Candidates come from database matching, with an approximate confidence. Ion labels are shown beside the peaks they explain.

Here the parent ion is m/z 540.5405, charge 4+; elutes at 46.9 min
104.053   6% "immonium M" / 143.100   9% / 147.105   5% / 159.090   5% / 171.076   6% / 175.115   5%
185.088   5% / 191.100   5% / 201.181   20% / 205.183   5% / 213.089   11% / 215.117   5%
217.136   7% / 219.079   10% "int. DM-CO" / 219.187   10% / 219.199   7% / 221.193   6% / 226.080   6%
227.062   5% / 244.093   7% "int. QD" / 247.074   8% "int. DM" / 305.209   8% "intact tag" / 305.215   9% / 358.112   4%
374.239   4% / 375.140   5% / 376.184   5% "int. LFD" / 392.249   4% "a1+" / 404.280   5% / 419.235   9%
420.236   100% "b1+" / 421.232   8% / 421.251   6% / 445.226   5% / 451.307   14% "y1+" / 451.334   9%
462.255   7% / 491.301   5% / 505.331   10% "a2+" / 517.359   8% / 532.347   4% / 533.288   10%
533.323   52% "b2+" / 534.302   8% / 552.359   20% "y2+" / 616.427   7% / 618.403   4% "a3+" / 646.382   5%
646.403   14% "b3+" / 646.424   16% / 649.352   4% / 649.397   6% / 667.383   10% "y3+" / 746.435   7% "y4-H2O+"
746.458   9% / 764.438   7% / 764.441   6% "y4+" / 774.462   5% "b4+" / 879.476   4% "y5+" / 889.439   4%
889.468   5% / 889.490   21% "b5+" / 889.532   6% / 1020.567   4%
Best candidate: (itraq8)-DILQDMLFDPDTK(itraq8)
Estimated confidence: 0.99
Elemental formula: C82[13C]14H155N21[15N]2O30S
Precursor mass error: -5.2 ppm
Explained intensity: 51%
Precursor neutral mass: 2158.133 Da

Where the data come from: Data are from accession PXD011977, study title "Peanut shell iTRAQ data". Sample organism: Arachis hypogaea. Sample details: run type: fraction series; material: shell; extract: high-pH reversed-phase peptide fraction; itraq channels: mixed treatment conditions. The digesting enzyme was trypsin. Instrument of acquisition: TripleTOF 5600.